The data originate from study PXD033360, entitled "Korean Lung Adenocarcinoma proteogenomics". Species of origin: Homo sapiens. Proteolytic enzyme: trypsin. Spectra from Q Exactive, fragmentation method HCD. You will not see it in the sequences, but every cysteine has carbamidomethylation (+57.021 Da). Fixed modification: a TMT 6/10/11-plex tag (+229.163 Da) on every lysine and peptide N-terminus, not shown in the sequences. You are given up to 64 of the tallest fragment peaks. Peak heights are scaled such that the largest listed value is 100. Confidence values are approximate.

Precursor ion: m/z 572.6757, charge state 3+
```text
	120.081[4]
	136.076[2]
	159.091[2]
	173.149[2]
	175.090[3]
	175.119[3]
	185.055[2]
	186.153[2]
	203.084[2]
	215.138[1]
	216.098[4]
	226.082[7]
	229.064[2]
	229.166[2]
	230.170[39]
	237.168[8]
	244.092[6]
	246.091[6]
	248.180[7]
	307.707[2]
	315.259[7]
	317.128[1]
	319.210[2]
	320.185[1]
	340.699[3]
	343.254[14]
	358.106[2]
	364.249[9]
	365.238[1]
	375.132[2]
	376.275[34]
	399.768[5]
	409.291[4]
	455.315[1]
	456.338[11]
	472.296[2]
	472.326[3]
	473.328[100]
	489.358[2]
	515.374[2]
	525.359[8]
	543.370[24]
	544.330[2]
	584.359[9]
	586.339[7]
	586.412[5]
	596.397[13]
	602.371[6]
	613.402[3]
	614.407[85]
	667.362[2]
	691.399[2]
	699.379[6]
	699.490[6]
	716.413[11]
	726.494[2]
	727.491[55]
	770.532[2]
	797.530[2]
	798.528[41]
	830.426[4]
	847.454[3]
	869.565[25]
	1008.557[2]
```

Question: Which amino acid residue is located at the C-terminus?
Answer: Lysine, i.e. K.

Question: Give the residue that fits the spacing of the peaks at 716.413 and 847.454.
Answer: The observed gap, 131.041, agrees with the residue mass of methionine (M), 131.040.

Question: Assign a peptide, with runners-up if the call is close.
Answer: ILSAIAAMNEPK [near certain]

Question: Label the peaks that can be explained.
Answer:
y1 376.275
y2 473.328
y2^2 237.168
y3 602.371
y4 716.413
y5 847.454
b1 343.254
b2 456.338
b3 543.370
b4 614.407
b5 727.491
b6 798.528
b7 869.565
y2-H2O 455.315
y3-H2O 584.359
y5-NH3 830.426
b3-H2O 525.359
b4-H2O 596.397
a1 315.259
a3 515.374
a4 586.412
a6 770.532
int(AM-CO) 175.090
int(AM) 203.084
int(NE-CO) 216.098
int(NE-H2O) 226.082
int(NE) 244.092
int(MN) 246.091
int(AMN) 317.128
int(MNE) 375.132
intact tag 230.170

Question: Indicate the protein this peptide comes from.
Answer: Heterochromatin protein 1-binding protein 3 (HP1BP3, Q5SSJ5), residues 346 to 357.